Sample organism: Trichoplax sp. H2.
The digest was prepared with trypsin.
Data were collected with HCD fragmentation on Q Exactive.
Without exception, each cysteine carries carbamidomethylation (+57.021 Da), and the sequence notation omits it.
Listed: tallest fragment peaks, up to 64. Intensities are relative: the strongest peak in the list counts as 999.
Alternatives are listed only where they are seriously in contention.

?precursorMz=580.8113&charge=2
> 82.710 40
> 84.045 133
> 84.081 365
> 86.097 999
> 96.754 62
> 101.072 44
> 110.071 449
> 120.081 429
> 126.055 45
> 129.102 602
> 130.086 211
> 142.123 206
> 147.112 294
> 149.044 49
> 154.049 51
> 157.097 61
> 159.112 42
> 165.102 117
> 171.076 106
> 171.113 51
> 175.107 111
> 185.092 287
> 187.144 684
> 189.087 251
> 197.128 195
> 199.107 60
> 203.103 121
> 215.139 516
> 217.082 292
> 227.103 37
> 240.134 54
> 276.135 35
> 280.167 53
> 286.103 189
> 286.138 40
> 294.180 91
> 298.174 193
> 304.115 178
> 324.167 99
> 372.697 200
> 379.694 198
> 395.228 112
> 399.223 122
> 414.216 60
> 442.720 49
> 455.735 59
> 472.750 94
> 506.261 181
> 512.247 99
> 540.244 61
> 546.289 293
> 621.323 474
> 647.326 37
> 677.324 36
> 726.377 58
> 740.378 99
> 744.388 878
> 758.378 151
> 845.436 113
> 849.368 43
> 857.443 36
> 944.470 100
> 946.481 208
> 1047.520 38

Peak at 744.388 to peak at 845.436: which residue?
The residue matching the gap of 101.048 is threonine (T), residue mass 101.048.

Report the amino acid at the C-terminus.
K, lysine.

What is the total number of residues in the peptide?
11 residues long.

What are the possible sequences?
- ITTTPTPTSNK 0.99

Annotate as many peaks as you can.
m/z 86.10: imm(L/I)
m/z 744.39: y7
m/z 187.14: a2
m/z 129.10: y1-H2O
m/z 215.14: b2
m/z 84.08: imm(K-NH3)
m/z 147.11: y1
m/z 546.29: y5
m/z 185.09: int TT-H2O
m/z 189.09: int TS
m/z 130.09: y1-NH3
m/z 946.48: y9
m/z 372.70: y7++
m/z 197.13: b2-H2O
m/z 298.17: b3-H2O
m/z 399.22: b4-H2O
m/z 203.10: int TT
m/z 845.44: y8
m/z 175.11: int TT-CO
m/z 171.08: int TS-H2O
m/z 324.17: y6++
m/z 414.22: y8-H2O++
m/z 199.11: int TP
m/z 726.38: y7-H2O
m/z 171.11: int TP-CO
m/z 286.14: int PTS
m/z 1047.52: y10
m/z 647.33: y6
Likely also present: SESVHPETFK, 2+, precursor 580.78. Ions: b2 217.08, y2 294.18, b3 304.12, y3 395.23, b5 540.24, y5 621.32, y6 758.38